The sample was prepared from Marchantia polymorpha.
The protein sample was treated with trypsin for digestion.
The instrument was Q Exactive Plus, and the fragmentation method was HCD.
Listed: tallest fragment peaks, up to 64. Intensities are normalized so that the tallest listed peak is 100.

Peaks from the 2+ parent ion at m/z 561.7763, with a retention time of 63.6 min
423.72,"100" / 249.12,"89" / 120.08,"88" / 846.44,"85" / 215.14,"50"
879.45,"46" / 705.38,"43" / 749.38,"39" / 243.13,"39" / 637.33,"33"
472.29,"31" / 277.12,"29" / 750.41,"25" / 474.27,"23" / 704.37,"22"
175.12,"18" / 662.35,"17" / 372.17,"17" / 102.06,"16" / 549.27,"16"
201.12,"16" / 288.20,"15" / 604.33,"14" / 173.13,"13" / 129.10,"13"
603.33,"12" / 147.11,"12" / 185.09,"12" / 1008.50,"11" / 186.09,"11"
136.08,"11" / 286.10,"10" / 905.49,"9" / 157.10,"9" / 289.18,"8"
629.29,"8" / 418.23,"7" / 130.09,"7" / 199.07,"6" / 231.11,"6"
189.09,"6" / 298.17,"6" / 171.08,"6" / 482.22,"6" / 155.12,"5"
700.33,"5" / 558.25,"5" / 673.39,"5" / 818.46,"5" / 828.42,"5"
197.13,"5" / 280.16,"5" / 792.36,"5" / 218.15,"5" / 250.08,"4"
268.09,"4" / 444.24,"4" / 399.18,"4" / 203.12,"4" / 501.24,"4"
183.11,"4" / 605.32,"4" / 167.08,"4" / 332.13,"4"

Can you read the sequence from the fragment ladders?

The precursor ion at m/z 561.7763 carries charge 2+, so its neutral mass is 1121.538 Da.

Start at 19.018 (water plus a proton) and follow the y series from the C-terminus:
y1 147.11: +128.09 = K
y2 218.15: +71.04 = A
y3 289.18: +71.03 = A
y4 418.23: +129.05 = E
y5 549.27: +131.04 = M
y6 662.35: +113.08 = L/I
y7 749.38: +87.03 = S
y8 846.44: +97.06 = P
End of the y ladder to MH+: 276.11 = tentatively E + F, order unknown

Reading, N- to C-terminus: {276.11}PSLMEAAK (unresolved stretches are given as masses). L = Leu or Ile.

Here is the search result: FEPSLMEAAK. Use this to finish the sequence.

276.11 Da is FE, whose residues add up to 276.111.
Its calculated mass is 1121.543 Da, and the precursor gives 1121.538.

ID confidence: 0.99
Matched peaks: imm E at 102.06; imm F at 120.08; y1-H2O+ at 129.10; y1-NH3+ at 130.09; y1+ at 147.11; internal-PS-CO at 157.10; internal-PS-H2O at 167.08; internal-PS at 185.09; y2-NH3+ at 201.12; y2+ at 218.15; a2+ at 249.12; b2+ at 277.12; internal-PSL-H2O at 280.16; y3+ at 289.18; internal-PSL at 298.17; internal-MEA at 332.13; y4+ at 418.23; y8++ at 423.72; y5+ at 549.27; y6+ at 662.35; y7+ at 749.38; y8-H2O+ at 828.42; y8+ at 846.44
Likely also present: LEELYGEIR (2+), giving y1+ at 175.12; b2+ at 243.13; y2+ at 288.20; b3+ at 372.17; y4+ at 474.27; y5+ at 637.33; y6+ at 750.41; y7+ at 879.45; y8+ at 1008.50